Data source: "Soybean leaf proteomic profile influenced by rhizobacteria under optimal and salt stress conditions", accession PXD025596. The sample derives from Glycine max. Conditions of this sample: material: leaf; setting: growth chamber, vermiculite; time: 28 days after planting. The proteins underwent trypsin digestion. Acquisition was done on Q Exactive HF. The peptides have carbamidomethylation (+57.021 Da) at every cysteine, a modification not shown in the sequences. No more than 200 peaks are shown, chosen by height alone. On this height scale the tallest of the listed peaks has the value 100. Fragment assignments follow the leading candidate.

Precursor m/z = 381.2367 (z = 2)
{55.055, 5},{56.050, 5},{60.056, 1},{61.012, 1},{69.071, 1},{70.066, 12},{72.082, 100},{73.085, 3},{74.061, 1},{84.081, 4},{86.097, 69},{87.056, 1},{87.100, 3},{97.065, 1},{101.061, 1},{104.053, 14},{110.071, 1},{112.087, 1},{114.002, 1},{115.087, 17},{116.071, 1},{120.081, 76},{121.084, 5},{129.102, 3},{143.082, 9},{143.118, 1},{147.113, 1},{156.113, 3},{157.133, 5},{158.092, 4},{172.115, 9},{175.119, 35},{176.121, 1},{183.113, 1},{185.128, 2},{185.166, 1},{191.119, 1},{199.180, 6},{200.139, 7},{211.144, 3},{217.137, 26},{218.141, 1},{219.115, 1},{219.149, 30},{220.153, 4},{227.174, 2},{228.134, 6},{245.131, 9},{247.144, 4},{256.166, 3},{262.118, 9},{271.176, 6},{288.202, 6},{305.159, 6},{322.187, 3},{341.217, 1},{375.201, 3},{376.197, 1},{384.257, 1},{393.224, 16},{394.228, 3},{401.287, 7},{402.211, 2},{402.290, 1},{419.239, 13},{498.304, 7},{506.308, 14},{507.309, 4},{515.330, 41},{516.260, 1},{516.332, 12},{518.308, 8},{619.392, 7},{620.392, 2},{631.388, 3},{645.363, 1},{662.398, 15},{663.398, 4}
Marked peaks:
| m/z | ion |
|---|---|
| 175.119 | y1 +R |
| 322.187 | y2 +F |
| 393.224 | y3 +A |
| 506.308 | y4 +L |
| 619.392 | y5 +L |
| 143.082 | b2 +AA |
| 256.166 | b3 +L |
| 158.092 | y1-NH3 |
| 305.159 | y2-NH3 |
| 376.197 | y3-NH3 |
| 115.087 | a2 |
| 157.133 | internal AL-CO |
| 185.128 | internal AL |
| 199.180 | internal LL-CO |
| 227.174 | internal LL |
| 86.097 | immonium L/I |
| 112.087 | immonium R-NH3 |
| 120.081 | immonium F |
| 87.100 | immonium L/I 13C |
| 121.084 | immonium F 13C |
| 176.121 | y1 13C |
| 394.228 | y3 13C |
| 507.309 | y4 13C |
| 620.392 | y5 13C |
First choice: AALLAFR
Confidence: very high, 98%
Calculated monoisotopic mass: 760.4596 Da
Mass error: -0.9 ppm
Bonds covered: 5 of 6
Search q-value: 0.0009
From protein: Leucine-rich repeat-containing N-terminal plant-type domain-containing protein (GLYMA_08G152800, K7L6W0)
Protein positions: 30-36